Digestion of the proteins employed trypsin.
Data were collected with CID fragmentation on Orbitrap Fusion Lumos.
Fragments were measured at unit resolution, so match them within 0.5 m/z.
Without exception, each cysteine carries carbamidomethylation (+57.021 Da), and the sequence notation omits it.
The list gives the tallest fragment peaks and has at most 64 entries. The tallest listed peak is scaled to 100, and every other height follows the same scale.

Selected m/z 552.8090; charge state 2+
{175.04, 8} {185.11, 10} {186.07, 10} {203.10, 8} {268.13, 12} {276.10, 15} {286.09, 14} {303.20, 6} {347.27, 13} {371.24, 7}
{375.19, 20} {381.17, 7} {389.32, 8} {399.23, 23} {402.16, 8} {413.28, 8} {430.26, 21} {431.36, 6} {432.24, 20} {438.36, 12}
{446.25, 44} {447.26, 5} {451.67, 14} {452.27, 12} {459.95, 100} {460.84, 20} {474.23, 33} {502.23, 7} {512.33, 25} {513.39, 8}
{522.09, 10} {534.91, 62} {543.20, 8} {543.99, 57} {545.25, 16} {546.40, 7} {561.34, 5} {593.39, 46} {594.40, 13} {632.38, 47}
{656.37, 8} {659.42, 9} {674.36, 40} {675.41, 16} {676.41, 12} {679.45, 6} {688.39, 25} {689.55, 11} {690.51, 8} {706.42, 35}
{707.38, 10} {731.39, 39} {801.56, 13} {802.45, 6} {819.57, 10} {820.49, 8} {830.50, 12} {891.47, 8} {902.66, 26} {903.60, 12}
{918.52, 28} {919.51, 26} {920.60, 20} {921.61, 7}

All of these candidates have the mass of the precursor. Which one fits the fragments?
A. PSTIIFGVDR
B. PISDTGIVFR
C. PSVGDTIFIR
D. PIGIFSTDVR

A
Matched b and y ion counts: 13 for A, 3 for B, 4 for C and 5 for D.

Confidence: 99%
Ions assigned: 175.04 -> y1, 389.32 -> y3, 446.25 -> y4, 593.39 -> y5, 706.42 -> y6, 819.57 -> y7, 185.11 -> b2, 286.09 -> b3, 399.23 -> b4, 512.33 -> b5, 659.42 -> b6, 268.13 -> b3-H2O, 381.17 -> b4-H2O, 688.39 -> y6-H2O or a7, 543.99 -> precursor-H2O 2+, 447.26 -> y4 isotope, 513.39 -> b5 isotope, 594.40 -> y5 isotope, 707.38 -> y6 isotope